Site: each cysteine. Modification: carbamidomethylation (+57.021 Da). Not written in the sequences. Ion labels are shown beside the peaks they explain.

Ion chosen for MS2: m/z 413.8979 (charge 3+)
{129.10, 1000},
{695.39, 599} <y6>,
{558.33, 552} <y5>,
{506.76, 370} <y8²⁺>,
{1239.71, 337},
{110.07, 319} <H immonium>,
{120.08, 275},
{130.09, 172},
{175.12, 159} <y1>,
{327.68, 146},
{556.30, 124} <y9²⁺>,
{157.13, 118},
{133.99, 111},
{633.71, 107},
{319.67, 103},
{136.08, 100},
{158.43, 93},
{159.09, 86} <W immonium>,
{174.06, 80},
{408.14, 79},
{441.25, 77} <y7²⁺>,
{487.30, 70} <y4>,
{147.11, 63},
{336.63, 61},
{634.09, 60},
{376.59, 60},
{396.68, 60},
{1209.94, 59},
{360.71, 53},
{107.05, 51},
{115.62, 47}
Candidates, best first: {"KVMWHAAQIR": "almost certain, 99%"}
PTMs: none | Calculated mass: 1238.6706 Da | Precursor mass error: +1.0 ppm | Source protein: Glutathione reductase (gor, P06715) | Position in protein: 51-60 | Species: Escherichia coli | Precursor neutral mass: 1238.672 Da

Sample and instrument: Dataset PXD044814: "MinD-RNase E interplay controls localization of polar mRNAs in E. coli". Organism of origin: Escherichia coli. Sample details: strain: chi1488 (minicell-producing); material: minicells (cell poles); extract: anti-GFP pull-down of MS2-GFP-bound RNA, on-bead tryptic digest. Digestion was done with trypsin. Run on Q Exactive Plus. Fragment peaks have been charge-reduced to 1+ wherever their charge could be determined.